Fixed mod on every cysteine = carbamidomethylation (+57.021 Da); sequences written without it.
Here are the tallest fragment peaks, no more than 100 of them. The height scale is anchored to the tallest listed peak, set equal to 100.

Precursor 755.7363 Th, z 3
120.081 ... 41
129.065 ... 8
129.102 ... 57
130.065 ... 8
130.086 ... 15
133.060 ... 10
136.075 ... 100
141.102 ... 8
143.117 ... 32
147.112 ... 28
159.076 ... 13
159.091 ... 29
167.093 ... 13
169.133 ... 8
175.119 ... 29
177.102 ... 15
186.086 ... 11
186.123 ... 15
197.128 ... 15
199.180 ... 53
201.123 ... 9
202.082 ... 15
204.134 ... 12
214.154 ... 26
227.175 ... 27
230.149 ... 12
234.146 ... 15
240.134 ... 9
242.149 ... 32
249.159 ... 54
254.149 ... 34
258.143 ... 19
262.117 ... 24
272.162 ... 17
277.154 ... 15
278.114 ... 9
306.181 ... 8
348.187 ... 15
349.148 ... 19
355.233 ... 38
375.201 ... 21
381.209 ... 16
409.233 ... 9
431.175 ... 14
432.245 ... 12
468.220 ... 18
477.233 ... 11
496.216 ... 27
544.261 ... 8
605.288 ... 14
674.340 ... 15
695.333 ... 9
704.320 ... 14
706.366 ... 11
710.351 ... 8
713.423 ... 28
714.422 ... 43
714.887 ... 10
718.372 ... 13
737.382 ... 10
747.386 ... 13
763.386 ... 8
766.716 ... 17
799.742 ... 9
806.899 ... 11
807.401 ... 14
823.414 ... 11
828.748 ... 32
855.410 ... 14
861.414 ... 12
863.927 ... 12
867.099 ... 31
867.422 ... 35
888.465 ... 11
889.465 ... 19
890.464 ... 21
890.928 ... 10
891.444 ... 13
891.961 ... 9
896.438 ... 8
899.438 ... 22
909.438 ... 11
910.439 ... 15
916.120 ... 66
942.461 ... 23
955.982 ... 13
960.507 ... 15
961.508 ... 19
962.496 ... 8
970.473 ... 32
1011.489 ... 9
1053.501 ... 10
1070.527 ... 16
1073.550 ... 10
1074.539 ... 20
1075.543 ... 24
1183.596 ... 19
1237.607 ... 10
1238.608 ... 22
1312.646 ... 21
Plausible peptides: {"LLQLANSNVEIQSHLQENSK": "99%"}
Mods: none
Precursor mass error: +4.9 ppm
Cleavages seen: 17 of 19
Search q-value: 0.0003
Ions assigned:
129.102,y1-H2O
130.086,y1-NH3
147.112,y1
199.180,a2
227.175,b2
234.146,y2
348.187,y3
355.233,b3
477.233,y4
605.288,y5
706.366,y12^2+
718.372,y6
763.386,y13^2+
806.899,y14^2+
807.401,y14^2+ isotope
855.410,y15-NH3^2+
863.927,y15^2+
890.928,y16-NH3^2+
899.438,y16^2+
942.461,y8
955.982,y17^2+
1011.489,y18-NH3^2+
1053.501,y9-NH3
1070.527,y9
1183.596,y10
1312.646,y11

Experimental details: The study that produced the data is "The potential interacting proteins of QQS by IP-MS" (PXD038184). Species: Arabidopsis thaliana. Sample conditions: material: anthers; time: flower stage 12-15; extract: immunoprecipitate. The protein sample was treated with trypsin for digestion. Recorded with HCD fragmentation (instrument: LTQ).